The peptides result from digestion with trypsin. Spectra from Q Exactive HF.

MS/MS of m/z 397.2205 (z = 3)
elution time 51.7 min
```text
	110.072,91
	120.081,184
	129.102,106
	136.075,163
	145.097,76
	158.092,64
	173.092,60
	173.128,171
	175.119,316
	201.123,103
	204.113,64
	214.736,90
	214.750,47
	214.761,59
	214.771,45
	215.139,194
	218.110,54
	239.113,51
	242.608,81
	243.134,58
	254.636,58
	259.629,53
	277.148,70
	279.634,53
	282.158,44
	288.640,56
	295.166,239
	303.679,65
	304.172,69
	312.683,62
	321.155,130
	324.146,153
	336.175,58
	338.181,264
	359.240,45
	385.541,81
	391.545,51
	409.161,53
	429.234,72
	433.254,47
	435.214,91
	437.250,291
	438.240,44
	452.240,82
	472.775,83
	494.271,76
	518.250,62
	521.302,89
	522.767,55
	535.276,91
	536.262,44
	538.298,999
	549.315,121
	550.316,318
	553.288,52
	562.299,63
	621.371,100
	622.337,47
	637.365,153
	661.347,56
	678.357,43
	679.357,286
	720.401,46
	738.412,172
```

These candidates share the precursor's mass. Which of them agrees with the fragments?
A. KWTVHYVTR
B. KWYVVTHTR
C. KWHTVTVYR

KWHTVTVYR (C). Series b and y, matched ions: 5 for A, 3 for B and 11 for C.

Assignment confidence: almost certain
Identified fragments: 110.072 (H immonium); 136.075 (Y immonium); 158.092 (b2^2+); 173.128 (internal TV-CO); 175.119 (y1); 201.123 (internal TV); 218.110 (b3-NH3^2+); 239.113 (internal HT); 277.148 (b4^2+); 321.155 (y2-NH3); 324.146 (internal WH); 338.181 (y2); 391.545 (p-NH3^3+); 429.234 (y7-H2O^2+); 435.214 (b3-NH3); 437.250 (y3); 438.240 (y7^2+); 452.240 (b3); 522.767 (y8-NH3^2+); 535.276 (b4-H2O); 536.262 (b4-NH3); 538.298 (y4); 553.288 (b4); 637.365 (y5); 720.401 (y6-H2O); 738.412 (y6)